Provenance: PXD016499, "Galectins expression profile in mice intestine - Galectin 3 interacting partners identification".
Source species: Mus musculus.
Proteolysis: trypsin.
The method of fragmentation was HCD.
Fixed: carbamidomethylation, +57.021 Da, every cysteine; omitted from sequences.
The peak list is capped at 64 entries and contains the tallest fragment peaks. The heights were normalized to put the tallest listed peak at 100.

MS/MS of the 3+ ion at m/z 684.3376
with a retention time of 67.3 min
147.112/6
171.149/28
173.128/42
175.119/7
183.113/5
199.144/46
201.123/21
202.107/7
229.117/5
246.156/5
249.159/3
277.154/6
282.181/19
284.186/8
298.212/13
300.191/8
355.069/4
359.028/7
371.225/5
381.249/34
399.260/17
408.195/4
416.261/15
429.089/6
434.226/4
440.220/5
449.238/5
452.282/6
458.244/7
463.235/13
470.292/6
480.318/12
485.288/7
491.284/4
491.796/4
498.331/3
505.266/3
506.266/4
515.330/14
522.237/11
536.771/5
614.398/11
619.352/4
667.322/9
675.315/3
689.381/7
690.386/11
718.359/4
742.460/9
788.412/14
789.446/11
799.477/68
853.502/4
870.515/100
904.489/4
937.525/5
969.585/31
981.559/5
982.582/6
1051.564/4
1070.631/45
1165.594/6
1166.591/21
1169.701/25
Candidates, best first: {"QDRFAGLHFFNPVPM[Oxidation]MK": 0.50, "QDRFAGLHFFNPVPMM[Oxidation]K": 0.40}
Protein match: Hydroxyacyl-coenzyme A dehydrogenase, mitochondrial (Hadh, Q61425)
Residues: 163-179
Organism: Mus musculus
Ions assigned (first sequence):
788.412 → b7
463.235 → b8++
522.237 → y4
667.322 → b11++
458.244 → y4-CH4SO
147.112 → y1
536.771 → b9++
718.359 → y6
408.195 → y7-NH3++
675.315 → b6
Further peaks fit a co-eluting peptide: VVVTVAGQVVGLAR [z=2] - y1 175.119, b2 199.144, y2 246.156, b3 298.212, b4 399.260, y4 416.261, b5 498.331, y5 515.330, y6 614.398, y8 799.477, y9 870.515, y10 969.585, y11 1070.631, y12 1169.701